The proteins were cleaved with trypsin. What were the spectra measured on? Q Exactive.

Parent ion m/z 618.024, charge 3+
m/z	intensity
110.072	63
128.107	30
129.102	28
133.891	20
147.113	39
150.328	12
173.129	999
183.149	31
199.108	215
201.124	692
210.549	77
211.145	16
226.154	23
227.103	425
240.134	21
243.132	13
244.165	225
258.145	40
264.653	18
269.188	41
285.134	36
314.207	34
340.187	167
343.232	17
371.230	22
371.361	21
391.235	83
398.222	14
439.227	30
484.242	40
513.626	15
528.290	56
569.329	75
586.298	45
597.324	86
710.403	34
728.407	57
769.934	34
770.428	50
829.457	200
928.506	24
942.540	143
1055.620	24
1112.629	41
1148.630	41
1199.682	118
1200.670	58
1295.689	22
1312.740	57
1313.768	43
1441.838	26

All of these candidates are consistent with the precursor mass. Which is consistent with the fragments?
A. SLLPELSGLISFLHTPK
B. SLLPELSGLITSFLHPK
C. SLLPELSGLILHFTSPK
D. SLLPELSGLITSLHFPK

D

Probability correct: 99%
Ions assigned:
y(1)+ 147.113
y(2)+ 244.165
y(3)+ 391.235
y(4)+ 528.290
y(4)++ 264.653
y(6)+ 728.407
y(7)+ 829.457
y(8)+ 942.540
y(9)+ 1055.620
y(10)+ 1112.629
y(11)+ 1199.682
y(12)+ 1312.740
y(14)++ 769.934
y(14)+++ 513.626
b(2)+ 201.124
b(3)+ 314.207
y(1)-H2O+ 129.102
y(2)-H2O+ 226.154
y(6)-H2O+ 710.403
a(2)+ 173.129
int LP-CO 183.149
int PE-CO 199.108
int LP 211.145
int PE 227.103
int LSG-H2O 240.134
int EL 243.132
int LSG 258.145
int HF 285.134
int LPE 340.187
int LSGL 371.230
int TSLH 439.227
int PELSG 484.242
int PELSGL 597.324
imm. H 110.072